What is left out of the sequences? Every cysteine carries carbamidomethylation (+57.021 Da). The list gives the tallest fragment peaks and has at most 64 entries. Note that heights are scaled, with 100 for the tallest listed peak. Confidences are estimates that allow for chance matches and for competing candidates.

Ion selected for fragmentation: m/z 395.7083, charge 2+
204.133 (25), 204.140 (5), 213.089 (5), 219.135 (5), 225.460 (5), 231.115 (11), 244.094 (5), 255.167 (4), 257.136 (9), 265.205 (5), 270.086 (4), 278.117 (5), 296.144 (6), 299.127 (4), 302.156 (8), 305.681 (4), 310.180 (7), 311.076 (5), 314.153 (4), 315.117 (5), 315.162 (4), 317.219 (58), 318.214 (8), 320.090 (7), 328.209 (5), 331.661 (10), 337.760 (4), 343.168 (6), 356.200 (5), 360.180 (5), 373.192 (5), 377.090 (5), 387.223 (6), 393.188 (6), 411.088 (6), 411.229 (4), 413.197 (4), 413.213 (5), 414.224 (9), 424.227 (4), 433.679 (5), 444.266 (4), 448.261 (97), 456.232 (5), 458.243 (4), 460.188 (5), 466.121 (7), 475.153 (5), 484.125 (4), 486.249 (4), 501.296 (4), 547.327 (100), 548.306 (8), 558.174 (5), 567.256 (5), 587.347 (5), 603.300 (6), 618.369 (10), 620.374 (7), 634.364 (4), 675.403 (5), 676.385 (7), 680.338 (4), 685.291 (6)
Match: DGAVMLGK
Posterior probability: 99%
Elemental formula: C33H59N9O11S | Monoisotopic mass: 789.4055 Da | Bonds covered: 5 of 7 | Protein's organism: Caulobacter vibrioides | Neutral mass: 789.402 Da
Fragment matches: y2 = 204.133 | internal VM = 231.115 | b3 = 244.094 | internal AVM = 302.156 | y3 = 317.219 | y4 = 448.261 | y5 = 547.327 | y6 = 618.369

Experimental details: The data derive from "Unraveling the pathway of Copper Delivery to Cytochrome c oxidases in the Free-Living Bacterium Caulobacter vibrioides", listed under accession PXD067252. Species of origin: Caulobacter vibrioides NA1000. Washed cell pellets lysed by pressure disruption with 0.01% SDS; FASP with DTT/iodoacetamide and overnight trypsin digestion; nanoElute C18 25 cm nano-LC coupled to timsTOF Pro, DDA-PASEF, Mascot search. Sample conditions: strain: NA1000; material: whole cells. Proteolysis was carried out with trypsin. Instrument used: timsTOF Pro.